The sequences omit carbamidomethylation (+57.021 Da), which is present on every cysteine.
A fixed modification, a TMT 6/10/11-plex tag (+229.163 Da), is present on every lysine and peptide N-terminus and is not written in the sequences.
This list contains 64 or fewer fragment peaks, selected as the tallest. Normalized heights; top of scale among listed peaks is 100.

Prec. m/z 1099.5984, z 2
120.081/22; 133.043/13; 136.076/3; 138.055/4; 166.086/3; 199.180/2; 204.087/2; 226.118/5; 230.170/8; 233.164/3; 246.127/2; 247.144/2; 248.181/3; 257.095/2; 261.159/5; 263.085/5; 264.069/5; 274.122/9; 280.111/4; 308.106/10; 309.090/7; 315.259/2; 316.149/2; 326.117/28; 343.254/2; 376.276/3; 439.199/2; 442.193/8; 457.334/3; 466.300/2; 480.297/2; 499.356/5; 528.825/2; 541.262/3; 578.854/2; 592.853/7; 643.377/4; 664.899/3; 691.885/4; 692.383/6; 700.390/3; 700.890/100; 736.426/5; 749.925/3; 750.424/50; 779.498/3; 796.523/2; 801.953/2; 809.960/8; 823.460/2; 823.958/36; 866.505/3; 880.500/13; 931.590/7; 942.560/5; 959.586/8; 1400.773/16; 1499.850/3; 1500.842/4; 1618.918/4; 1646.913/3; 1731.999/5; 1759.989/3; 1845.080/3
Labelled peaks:
ion	m/z
y1+	166.086
y2+	326.117
y3+	439.199
b1+	343.254
b2+	499.356
b5+	796.523
b6+	959.586
b8++	592.853
b9++	643.377
b10+	1400.773
b10++	700.890
b11+	1499.850
b11++	750.424
b12+	1646.913
b12++	823.958
b13+	1759.989
b13++	880.500
y2-H2O+	308.106
b5-NH3+	779.498
b6-NH3+	942.560
b10-H2O++	691.885
b10-NH3++	692.383
a1+	315.259
a6+	931.590
a12+	1618.918
a13+	1731.999
PQ internal	226.118
FL-CO internal	233.164
IC-CO internal	246.127
VF internal	247.144
FL internal	261.159
IC internal	274.122
TDV internal	316.149
PQTD internal	442.193
PQTDV internal	541.262
immonium F	120.081
immonium C(cam)	133.043
immonium Y	136.076
tag ion	230.170
b11+ isotope	1500.842
Proposed peptides:
1) LRPLSYPQTDVFLICF 99%
Mods: only the fixed ones
Formula: C101[13C]4H161N22[15N]O26S
Calculated monoisotopic mass: 2197.1808 Da
Precursor error: +0.6 ppm
Explained intensity: 84%
Cleavages seen: 12 of 15
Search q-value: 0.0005
Precursor neutral mass: 2197.182 Da
Specificity: one end was not made by the enzyme

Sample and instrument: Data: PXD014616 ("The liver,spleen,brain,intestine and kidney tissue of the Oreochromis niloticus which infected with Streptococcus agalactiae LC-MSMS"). In terms of species, the sample is from Oreochromis niloticus niloticus. Sample conditions: fraction: 10. Proteins were proteolysed with trypsin. Instrument: Q Exactive (fragmentation by HCD).